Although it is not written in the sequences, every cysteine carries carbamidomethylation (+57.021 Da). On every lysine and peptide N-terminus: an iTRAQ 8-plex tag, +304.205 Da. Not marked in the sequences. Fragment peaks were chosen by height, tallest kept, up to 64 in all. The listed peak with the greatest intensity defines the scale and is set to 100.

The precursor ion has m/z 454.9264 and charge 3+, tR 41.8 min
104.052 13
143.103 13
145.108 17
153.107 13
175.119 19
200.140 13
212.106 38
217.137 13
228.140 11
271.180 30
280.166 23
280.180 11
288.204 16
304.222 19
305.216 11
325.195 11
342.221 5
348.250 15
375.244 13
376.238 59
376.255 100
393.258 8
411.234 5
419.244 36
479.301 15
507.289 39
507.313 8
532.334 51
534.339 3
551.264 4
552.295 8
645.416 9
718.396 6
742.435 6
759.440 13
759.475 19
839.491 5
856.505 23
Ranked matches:
  AMPNILMLR: high, 99%
Calculated mass: 1361.7830 Da
Matched intensity: 55%
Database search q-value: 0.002
Order taken from the database: none
Fragment annotation:
m/z 175.12: y1
m/z 288.20: y2
m/z 419.24: y3
m/z 532.33: y4
m/z 645.42: y5
m/z 759.44: y6
m/z 856.51: y7
m/z 376.26: b1
m/z 507.29: b2
m/z 718.40: b4
m/z 271.18: y2-NH3
m/z 742.44: y6-NH3
m/z 839.49: y7-NH3
m/z 348.25: a1
m/z 479.30: a2
m/z 104.05: Imm-M

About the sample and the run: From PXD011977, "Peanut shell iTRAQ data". The analysed material came from Arachis hypogaea. Sample details: run type: fraction series; material: shell; extract: high-pH reversed-phase peptide fraction; itraq channels: mixed treatment conditions. For digestion, trypsin was used. Acquired on TripleTOF 5600.